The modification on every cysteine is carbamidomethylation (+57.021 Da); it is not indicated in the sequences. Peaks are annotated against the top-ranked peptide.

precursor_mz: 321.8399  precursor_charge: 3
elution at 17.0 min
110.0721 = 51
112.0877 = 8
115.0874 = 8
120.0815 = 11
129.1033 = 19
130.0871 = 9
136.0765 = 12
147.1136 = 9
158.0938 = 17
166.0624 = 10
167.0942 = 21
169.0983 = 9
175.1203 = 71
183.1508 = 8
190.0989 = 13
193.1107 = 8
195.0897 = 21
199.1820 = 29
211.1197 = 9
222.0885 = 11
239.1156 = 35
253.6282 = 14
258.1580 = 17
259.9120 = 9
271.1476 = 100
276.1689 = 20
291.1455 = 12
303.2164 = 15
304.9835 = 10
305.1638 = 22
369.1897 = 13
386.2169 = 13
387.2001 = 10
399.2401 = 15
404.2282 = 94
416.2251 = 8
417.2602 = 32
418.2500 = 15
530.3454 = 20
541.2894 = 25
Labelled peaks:
- y1, 175.1203
- imm H, 110.0721
- y1-NH3, 158.0938
- a2, 183.1508
- imm R-NH3, 112.0877
Possible identities:
1. LPPHSADAR | about even, 45%
Neutral mass: 962.498 Da

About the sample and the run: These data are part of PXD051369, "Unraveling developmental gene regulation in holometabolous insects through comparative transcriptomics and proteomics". Organism: Bombyx mori. Recorded for this sample: material: whole animal; time: egg, freshly laid (white); stage: egg. Cleavage enzyme: trypsin. Fragment spectra were generated by HCD and measured on Orbitrap Exploris 480.